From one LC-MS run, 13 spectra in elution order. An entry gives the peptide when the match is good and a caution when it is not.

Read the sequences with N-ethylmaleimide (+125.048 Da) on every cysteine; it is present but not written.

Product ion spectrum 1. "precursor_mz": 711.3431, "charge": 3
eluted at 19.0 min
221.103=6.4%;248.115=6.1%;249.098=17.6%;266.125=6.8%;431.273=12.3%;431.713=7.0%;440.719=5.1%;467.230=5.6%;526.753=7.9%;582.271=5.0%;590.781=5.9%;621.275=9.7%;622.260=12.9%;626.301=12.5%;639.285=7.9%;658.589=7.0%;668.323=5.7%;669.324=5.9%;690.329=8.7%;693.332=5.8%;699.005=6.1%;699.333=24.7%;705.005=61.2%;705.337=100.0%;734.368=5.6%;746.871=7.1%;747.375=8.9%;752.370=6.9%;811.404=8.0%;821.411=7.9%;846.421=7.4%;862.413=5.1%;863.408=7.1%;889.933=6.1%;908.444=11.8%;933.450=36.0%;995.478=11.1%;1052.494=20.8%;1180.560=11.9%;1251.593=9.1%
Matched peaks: y3+ 431.273 | y7+ 821.411 | y8+ 908.444 | y9+ 995.478 | y10+ 1052.494 | y10++ 526.753 | y11+ 1180.560 | y11++ 590.781 | y12+ 1251.593 | y12++ 626.301 | y13++ 690.329 | y14++ 746.871 | y16++ 846.421 | y17++ 889.933 | y18++ 933.450 | y19+++ 668.323 | b2+ 266.125 | b6+ 639.285 | b7+ 752.370 | b8++ 440.719 | y11-NH3++ 582.271 | b2-H2O+ 248.115 | b2-NH3+ 249.098 | b6-H2O+ 621.275 | b6-NH3+ 622.260 | b8-H2O+ 862.413 | b8-NH3+ 863.408 | b8-H2O++ 431.713 | b9-H2O++ 467.230 | p-H2O+++ 705.005 | p-NH3+++ 705.337 | y14++ isotope 747.375
Candidates:
- QHSSAQLQAQGSSSSTDQRK via the M+1 peak 0.99
Elemental formula: C83H139N31O35
Monoisotopic mass: 2130.0050 Da
Source protein: LP18708p (nocte, Q9W2U7)
Taxon: Drosophila melanogaster
Neutral mass: 2131.007 Da (M+1 peak)
Residues whose order the peaks leave open: A5-Q6, S14-D17, Q18-K20

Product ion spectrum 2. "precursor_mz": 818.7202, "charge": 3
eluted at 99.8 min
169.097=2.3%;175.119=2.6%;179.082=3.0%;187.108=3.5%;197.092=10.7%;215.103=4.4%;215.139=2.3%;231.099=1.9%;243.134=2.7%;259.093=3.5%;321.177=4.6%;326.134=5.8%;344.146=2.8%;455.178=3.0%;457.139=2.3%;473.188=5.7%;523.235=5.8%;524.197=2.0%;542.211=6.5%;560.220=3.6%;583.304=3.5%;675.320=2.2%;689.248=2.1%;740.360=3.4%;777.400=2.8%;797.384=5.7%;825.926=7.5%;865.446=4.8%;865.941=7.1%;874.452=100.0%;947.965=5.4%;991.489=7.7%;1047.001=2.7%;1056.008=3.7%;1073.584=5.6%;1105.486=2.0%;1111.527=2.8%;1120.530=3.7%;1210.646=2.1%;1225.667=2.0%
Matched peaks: y3+ 321.177 | y5+ 523.235 | y10+ 1073.584 | y11+ 1210.646 | y14++ 777.400 | y15++ 825.926 | y16++ 874.452 | y17++ 947.965 | y18++ 991.489 | y19++ 1056.008 | y20++ 1120.530 | b2+ 215.103 | b3+ 344.146 | b4+ 473.188 | b5+ 560.220 | y16-H2O++ 865.446 | y16-NH3++ 865.941 | y19-H2O++ 1047.001 | y20-H2O++ 1111.527 | b2-H2O+ 197.092 | b3-H2O+ 326.134 | b4-H2O+ 455.178 | b5-H2O+ 542.211 | b6-H2O+ 689.248 | a2+ 187.108 | p-CH4SO+++ 797.384 | internal-TE 231.099 | internal-EE 259.093 | internal-PPNQTH 675.320
Candidates:
- [Acetyl]-ATEESM[Oxidation]PPNQTHPNLLISDSSK 0.85
- anything else 0.15
Elemental formula: C102H164N28O40S
Monoisotopic mass: 2453.1380 Da
Precursor mass error: +0.3 ppm
Source protein: Eukaryotic translation initiation factor 4G1, isoform B (eIF4G1, A8DZ29)
Taxon: Drosophila melanogaster
Neutral mass: 2453.139 Da
Residues whose order the peaks leave open: A1-T2, N9-T11, P13-I17, S18-D19, S20-K22

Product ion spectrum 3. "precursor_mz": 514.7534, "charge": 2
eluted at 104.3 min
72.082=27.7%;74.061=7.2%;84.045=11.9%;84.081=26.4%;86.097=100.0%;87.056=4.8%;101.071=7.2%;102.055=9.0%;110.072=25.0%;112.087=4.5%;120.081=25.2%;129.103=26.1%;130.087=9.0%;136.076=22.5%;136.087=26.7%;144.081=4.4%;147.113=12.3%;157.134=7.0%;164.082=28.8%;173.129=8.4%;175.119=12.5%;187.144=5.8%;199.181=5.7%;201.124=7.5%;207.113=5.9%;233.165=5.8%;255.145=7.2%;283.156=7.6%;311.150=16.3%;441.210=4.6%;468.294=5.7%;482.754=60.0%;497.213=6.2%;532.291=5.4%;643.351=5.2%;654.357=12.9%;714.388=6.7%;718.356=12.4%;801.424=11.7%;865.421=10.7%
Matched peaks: y1+ 175.119 | y4+ 532.291 | y6+ 718.356 | y7+ 865.421 | b1+ 164.082 | b2+ 311.150 | b4+ 497.213 | y2-NH3+ 255.145 | y4-CH4SO+ 468.294 | y6-CH4SO+ 654.357 | y7-CH4SO+ 801.424 | a1+ 136.087 | a2+ 283.156 | p-CH4SO++ 482.754 | immonium L/I 86.097 | immonium H 110.072 | immonium R-NH3 112.087 | immonium F 120.081
Candidates:
- [Delta:H(2)C(2)]-HFADM[Oxidation]LPR 0.85
- anything else 0.15
Monoisotopic mass: 1027.4909 Da
Precursor mass error: +1.3 ppm
Source protein: FI07923p (Karybeta3, Q9VN44)
Taxon: Drosophila melanogaster
Neutral mass: 1027.492 Da
Residues whose order the peaks leave open: A3-D4, M5-P7

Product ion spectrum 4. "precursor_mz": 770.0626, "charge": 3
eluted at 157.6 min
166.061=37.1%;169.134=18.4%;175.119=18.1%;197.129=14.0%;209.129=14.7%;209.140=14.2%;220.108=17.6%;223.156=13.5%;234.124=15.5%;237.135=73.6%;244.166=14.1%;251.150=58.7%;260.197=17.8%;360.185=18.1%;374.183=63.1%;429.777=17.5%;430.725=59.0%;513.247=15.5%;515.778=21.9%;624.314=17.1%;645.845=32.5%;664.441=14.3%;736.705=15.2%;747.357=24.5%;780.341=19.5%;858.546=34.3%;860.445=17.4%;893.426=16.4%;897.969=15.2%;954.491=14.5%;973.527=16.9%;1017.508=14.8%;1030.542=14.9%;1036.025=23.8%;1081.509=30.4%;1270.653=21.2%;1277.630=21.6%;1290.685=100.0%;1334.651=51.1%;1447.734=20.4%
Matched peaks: y2+ 260.197 | y6+ 780.341 | y7+ 893.426 | y9+ 1081.509 | y11+ 1277.630 | y12+ 1334.651 | y13+ 1447.734 | y16++ 897.969 | y18++ 1036.025 | y19+++ 736.705 | b2+ 237.135 | b4+ 513.247 | b6+ 747.357 | b6++ 374.183 | b7+ 860.445 | b7++ 430.725 | b8+ 973.527 | b9+ 1030.542 | b9++ 515.778 | y9-CH4SO+ 1017.508 | y12-CH4SO+ 1270.653 | a2+ 209.140 | internal-PV-CO 169.134 | internal-PV 197.129 | internal-HL-CO 223.156 | internal-HL 251.150
Candidates:
- VHFEPHLIGPVSTLEEM[Oxidation]DIK via the M+1 peak 0.99
Elemental formula: C104H163N25O32S
Monoisotopic mass: 2306.1617 Da
Source protein: E3 ubiquitin-protein ligase Bre1 (Bre1, Q9VRP9)
Taxon: Drosophila melanogaster
Neutral mass: 2307.166 Da (M+1 peak)
Residues whose order the peaks leave open: F3-E4, P5-H6, P10-V11, S12-T13, E15-D18, I19-K20

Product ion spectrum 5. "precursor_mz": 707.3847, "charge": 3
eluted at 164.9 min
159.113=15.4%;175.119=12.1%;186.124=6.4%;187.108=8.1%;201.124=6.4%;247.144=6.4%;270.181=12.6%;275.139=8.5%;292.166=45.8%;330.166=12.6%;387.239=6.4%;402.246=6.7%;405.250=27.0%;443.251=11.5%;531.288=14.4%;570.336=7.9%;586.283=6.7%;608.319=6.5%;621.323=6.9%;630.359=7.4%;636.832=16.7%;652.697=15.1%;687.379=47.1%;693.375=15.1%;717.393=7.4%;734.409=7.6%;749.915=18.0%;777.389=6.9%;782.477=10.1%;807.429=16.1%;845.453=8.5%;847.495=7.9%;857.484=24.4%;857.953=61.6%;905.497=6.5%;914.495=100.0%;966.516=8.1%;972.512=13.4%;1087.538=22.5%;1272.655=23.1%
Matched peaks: y1+ 175.119 | y3+ 402.246 | y4+ 531.288 | y5+ 630.359 | y6+ 687.379 | y8+ 857.484 | y9+ 972.512 | y10+ 1087.538 | y11++ 608.319 | y12+ 1272.655 | y12++ 636.832 | y13++ 693.375 | y14++ 749.915 | y15++ 807.429 | y16++ 857.953 | y17++ 914.495 | y18+++ 652.697 | b2+ 292.166 | b3+ 405.250 | b5+ 621.323 | b6+ 734.409 | b7+ 847.495 | y17-H2O++ 905.497 | b2-NH3+ 275.139 | b3-H2O+ 387.239 | internal-GK 186.124 | internal-LGV 270.181 | internal-ITD 330.166 | internal-ITDI 443.251
Candidates:
- YKITDIIGKDDGLGVENLR via the M+1 peak 0.99
Elemental formula: C93H155N25O31
Monoisotopic mass: 2118.1321 Da
Source protein: Acetyl-CoA carboxylase, isoform A (Acc, A1Z784)
Taxon: Drosophila melanogaster
Neutral mass: 2119.132 Da (M+1 peak)
Residues whose order the peaks leave open: G12-L13, N17-L18

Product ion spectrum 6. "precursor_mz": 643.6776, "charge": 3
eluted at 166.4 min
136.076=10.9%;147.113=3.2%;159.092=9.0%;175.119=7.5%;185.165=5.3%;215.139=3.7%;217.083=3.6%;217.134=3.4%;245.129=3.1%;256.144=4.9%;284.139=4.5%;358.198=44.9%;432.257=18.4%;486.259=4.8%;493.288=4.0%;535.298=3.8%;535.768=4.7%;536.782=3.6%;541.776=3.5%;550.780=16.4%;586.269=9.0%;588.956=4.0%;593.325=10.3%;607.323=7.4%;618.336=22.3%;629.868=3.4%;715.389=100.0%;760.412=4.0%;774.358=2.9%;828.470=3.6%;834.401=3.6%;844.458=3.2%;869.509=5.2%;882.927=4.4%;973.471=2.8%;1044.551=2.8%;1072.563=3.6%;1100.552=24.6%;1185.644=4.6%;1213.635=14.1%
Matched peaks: y1+ 175.119 | y4+ 432.257 | y5+ 618.336 | y6+ 715.389 | y6++ 358.198 | y7+ 828.470 | y9+ 1044.551 | b4+ 493.288 | b8++ 486.259 | b9+ 1100.552 | b9++ 550.780 | b10+ 1213.635 | b10++ 607.323 | b9-H2O++ 541.776 | a9+ 1072.563 | a10+ 1185.644 | internal-SE 217.083 | internal-PF-CO 217.134 | internal-PF 245.129 | internal-PW-CO 256.144 | internal-PW 284.139 | immonium W 159.092
Candidates:
- IKNHPFFSEIPWGSIR via the M+1 peak 0.99
Elemental formula: C92H134N24O22
Monoisotopic mass: 1927.0105 Da
Source protein: non-specific serine/threonine protein kinase (sti, M9PI41)
Taxon: Drosophila melanogaster
Neutral mass: 1928.011 Da (M+1 peak)
Residues whose order the peaks leave open: I1-H4, P5-F7, G13-I15

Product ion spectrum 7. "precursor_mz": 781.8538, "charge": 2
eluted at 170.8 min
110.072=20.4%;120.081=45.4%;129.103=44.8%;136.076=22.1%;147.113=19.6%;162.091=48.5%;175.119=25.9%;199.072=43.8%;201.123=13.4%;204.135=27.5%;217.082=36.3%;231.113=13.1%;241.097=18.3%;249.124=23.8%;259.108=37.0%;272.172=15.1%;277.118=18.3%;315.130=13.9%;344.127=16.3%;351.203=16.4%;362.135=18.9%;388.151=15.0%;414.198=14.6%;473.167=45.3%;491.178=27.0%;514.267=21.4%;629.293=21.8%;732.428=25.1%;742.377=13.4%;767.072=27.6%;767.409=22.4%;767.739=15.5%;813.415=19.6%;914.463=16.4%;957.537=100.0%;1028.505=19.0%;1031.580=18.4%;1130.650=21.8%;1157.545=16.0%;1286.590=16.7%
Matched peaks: y1+ 147.113 | y2+ 204.135 | y3+ 351.203 | y4+ 514.267 | y5+ 629.293 | y6+ 742.377 | y7+ 813.415 | y8+ 914.463 | y9+ 1028.505 | y10+ 1157.545 | y11+ 1286.590 | b2+ 277.118 | y1-H2O+ 129.103 | b2-H2O+ 259.108 | b3-H2O+ 388.151 | a1+ 162.091 | a2+ 249.124 | internal-SE-H2O 199.072 | internal-SE 217.082 | immonium F 120.081 | immonium Y 136.076
Candidates:
- [Acetyl]-FSEENTAIDYFGK 0.80
- anything else 0.20
Neutral mass: 1561.693 Da

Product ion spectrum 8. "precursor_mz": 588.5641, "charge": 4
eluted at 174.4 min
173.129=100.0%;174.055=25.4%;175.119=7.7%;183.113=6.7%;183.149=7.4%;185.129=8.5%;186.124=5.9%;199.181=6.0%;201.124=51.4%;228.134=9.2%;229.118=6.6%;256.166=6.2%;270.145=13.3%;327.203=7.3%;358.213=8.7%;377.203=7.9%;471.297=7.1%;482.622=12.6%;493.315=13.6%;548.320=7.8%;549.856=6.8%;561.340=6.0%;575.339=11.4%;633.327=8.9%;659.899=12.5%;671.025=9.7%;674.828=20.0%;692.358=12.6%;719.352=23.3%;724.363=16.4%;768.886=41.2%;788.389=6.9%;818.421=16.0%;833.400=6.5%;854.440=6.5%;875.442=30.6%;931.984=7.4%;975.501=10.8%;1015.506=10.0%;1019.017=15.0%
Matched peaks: y3+ 377.203 | y9+ 1015.506 | y11++ 633.327 | y13++ 719.352 | y14++ 768.886 | y15++ 818.421 | y16++ 875.442 | y17++ 931.984 | y18++ 975.501 | y19++ 1019.017 | b2+ 201.124 | b20+++ 692.358 | b2-H2O+ 183.113 | a2+ 173.129 | internal-LA 185.129 | internal-LN 228.134 | internal-LD 229.118 | internal-VVG 256.166 | internal-LNV 327.203
Candidates:
- SIISSLNVVGDHLATHTLDTEK via the M+1 peak 0.99
Elemental formula: C101H168N28O36
Monoisotopic mass: 2349.2176 Da
Source protein: Muscle-specific protein 300 kDa (Msp300, M9MRD1)
Taxon: Drosophila melanogaster
Neutral mass: 2350.227 Da (M+1 peak)
Residues whose order the peaks leave open: S1-I2, G10-D11, H12-L13, A14-D19, E21-K22

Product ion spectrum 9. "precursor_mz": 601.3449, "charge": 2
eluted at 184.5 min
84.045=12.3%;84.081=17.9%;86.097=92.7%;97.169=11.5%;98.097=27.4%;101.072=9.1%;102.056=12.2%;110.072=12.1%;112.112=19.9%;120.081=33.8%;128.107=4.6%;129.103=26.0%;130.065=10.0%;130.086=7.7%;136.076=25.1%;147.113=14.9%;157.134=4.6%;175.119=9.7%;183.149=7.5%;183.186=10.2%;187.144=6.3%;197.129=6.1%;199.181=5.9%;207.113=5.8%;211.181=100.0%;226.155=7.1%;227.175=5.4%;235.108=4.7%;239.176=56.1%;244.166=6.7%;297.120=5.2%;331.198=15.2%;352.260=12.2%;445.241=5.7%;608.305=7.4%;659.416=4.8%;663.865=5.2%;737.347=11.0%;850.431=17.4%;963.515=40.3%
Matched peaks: y1+ 147.113 | y3+ 331.198 | y4+ 445.241 | y5+ 608.305 | y6+ 737.347 | y7+ 850.431 | y8+ 963.515 | b2+ 239.176 | b3+ 352.260 | y1-H2O+ 129.103 | y1-NH3+ 130.086 | a1+ 112.112 | a2+ 211.181 | internal-IL-CO 199.181 | internal-IL 227.175 | immonium E-H2O 84.045 | immonium K-NH3 84.081 | immonium L/I 86.097 | immonium E 102.056 | immonium Y 136.076
Candidates:
- [Delta:H(2)C(2)]-IVILEYNPSK 0.80
- anything else 0.20
Neutral mass: 1200.675 Da

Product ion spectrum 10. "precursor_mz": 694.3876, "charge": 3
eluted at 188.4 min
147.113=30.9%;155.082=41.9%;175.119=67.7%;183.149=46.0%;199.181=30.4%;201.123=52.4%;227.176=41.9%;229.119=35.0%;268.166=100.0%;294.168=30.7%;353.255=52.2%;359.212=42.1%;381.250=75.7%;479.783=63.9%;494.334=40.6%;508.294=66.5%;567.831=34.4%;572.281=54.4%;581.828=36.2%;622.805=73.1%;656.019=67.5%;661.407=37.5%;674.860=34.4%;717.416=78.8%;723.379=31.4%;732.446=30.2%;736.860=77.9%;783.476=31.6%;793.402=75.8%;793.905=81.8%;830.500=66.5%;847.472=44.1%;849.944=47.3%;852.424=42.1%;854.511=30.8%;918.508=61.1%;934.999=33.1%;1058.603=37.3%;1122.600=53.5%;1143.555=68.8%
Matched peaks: y1+ 175.119 | y5+ 661.407 | y6+ 732.446 | y7+ 847.472 | y8+ 918.508 | y10+ 1122.600 | b2+ 294.168 | b7+ 717.416 | b7++ 359.212 | b8+ 830.500 | b9++ 479.783 | b10++ 508.294 | b11++ 581.828 | b13++ 674.860 | y7-CH4SO+ 783.476 | y8-CH4SO+ 854.511 | y10-CH4SO+ 1058.603
Candidates:
- HRPVGIGIQGFADALILM[Oxidation]R via the M+1 peak 0.99
Elemental formula: C93H154N28O24S
Monoisotopic mass: 2079.1411 Da
Source protein: Ribonucleoside-diphosphate reductase large subunit (RnrL, P48591)
Taxon: Drosophila melanogaster
Neutral mass: 2080.141 Da (M+1 peak)
Residues whose order the peaks leave open: H1-R2, P3-G7, L15-M18

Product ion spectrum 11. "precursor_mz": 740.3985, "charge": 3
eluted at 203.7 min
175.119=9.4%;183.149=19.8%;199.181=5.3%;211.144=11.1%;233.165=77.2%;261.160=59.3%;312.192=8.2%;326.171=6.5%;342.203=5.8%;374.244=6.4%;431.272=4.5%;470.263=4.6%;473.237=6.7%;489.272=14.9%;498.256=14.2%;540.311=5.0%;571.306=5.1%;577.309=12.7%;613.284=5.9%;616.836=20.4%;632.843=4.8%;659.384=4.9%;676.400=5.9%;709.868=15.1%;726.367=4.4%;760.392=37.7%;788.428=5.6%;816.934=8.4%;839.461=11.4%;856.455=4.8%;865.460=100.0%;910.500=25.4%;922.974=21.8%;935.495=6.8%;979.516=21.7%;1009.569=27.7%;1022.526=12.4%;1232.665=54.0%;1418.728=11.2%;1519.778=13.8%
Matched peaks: y1+ 175.119 | y3+ 431.272 | y5+ 659.384 | y6+ 788.428 | y7+ 935.495 | y8+ 1022.526 | y10+ 1232.665 | y10++ 616.836 | y12+ 1418.728 | y12++ 709.868 | y13+ 1519.778 | y13++ 760.392 | y14++ 816.934 | y15++ 865.460 | y16++ 922.974 | y17++ 979.516 | b2+ 261.160 | b3+ 374.244 | b4+ 489.272 | y15-H2O++ 856.455 | b8-H2O+ 839.461 | a2+ 233.165 | internal-PI-CO 183.149 | internal-PI 211.144 | internal-PIT 312.192 | internal-LDP 326.171 | internal-LLD 342.203 | internal-PITGE 498.256
Candidates:
- FLLDPITGEPLSFEVEKQR via the M+1 peak 0.99
Elemental formula: C102H160N24O31
Monoisotopic mass: 2217.1681 Da
Neutral mass: 2218.174 Da (M+1 peak)
Residues whose order the peaks leave open: F1-L2, G8-E9, P10-L11, V15-E16, K17-Q18

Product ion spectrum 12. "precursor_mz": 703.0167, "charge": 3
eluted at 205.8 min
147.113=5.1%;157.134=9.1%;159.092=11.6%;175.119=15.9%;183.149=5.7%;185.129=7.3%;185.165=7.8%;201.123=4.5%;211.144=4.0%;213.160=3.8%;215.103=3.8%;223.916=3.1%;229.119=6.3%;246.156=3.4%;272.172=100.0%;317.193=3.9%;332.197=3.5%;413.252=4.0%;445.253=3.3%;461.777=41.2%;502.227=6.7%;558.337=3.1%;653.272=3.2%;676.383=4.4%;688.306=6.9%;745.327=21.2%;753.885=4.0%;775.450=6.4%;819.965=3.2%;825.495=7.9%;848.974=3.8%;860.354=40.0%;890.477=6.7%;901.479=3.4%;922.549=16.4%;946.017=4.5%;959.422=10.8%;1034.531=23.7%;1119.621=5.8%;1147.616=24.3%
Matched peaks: y1+ 175.119 | y2+ 272.172 | y4+ 502.227 | y5+ 688.306 | y6+ 745.327 | y7+ 860.354 | y8+ 959.422 | b5+ 676.383 | b6+ 775.450 | b7+ 890.477 | b9+ 1034.531 | b10+ 1147.616 | a10+ 1119.621 | internal-LV-CO 185.165 | internal-LV 213.160 | internal-VD 215.103 | immonium W 159.092
Candidates:
- KLTWFVDSGLVDGWDDPR via the M+1 peak 0.99
Elemental formula: C97H140N24O29
Monoisotopic mass: 2105.0218 Da
Source protein: Bifunctional glutamate/proline--tRNA ligase (GluProRS, P28668)
Taxon: Drosophila melanogaster
Neutral mass: 2106.028 Da (M+1 peak)
Residues whose order the peaks leave open: K1-F5, S8-G9

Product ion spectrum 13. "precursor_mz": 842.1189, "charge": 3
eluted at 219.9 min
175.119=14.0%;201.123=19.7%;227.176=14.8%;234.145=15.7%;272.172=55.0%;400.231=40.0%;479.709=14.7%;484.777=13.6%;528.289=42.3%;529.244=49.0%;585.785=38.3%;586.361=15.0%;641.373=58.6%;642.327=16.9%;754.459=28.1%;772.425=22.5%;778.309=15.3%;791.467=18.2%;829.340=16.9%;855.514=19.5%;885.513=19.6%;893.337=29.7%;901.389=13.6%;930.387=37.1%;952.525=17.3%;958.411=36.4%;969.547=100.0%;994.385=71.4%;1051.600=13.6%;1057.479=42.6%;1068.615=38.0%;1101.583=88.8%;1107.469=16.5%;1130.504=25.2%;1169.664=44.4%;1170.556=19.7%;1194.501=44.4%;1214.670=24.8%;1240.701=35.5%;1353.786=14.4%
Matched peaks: y1+ 175.119 | y2+ 272.172 | y3+ 400.231 | y4+ 528.289 | y5+ 641.373 | y6+ 754.459 | y8+ 969.547 | y9+ 1068.615 | y10+ 1169.664 | y11+ 1240.701 | y12+ 1353.786 | b8+ 901.389 | b9+ 958.411 | b10+ 1057.479 | b11+ 1170.556 | y8-NH3+ 952.525 | internal-TV 201.123 | internal-LL 227.176
Candidates:
- QESEQDALGVLLATVNTLLQQPR via the M+1 peak 0.99
Elemental formula: C108H183N31O38
Monoisotopic mass: 2522.3340 Da
Source protein: Huntingtin homolog (htt, Q9U999)
Taxon: Drosophila melanogaster
Neutral mass: 2523.335 Da (M+1 peak)
Residues whose order the peaks leave open: Q1-L8, N16-T17

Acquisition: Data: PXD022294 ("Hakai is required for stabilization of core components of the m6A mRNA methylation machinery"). The sample originates from Drosophila melanogaster. The digesting enzyme was trypsin. The instrument was Q Exactive Plus, and the fragmentation method was HCD.